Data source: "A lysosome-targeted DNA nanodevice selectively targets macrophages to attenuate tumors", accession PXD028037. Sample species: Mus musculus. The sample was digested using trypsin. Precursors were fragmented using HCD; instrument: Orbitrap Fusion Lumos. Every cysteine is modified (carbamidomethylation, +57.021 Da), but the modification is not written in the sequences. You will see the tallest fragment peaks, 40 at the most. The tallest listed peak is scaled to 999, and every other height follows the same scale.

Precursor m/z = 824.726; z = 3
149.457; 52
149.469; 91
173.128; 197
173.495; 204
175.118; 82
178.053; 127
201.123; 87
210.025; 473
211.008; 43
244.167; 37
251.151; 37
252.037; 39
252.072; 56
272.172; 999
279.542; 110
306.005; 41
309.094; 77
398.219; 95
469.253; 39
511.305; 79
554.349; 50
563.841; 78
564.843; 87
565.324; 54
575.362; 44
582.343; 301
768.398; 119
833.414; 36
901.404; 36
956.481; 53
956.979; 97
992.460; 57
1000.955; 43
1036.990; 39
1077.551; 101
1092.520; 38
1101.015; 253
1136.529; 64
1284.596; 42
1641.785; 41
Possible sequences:
* TVEACPVIREEGDNCQVKDPR | tentative
Measured neutral mass: 2471.156 Da
Identified fragments: 173.13 a(2) | 175.12 y(1) | 201.12 b(2) | 272.17 y(2) | 956.48 y(16)²⁺ | 956.98 y(16)²⁺ M+1 | 1101.02 b(19)²⁺ | 1136.53 y(19)²⁺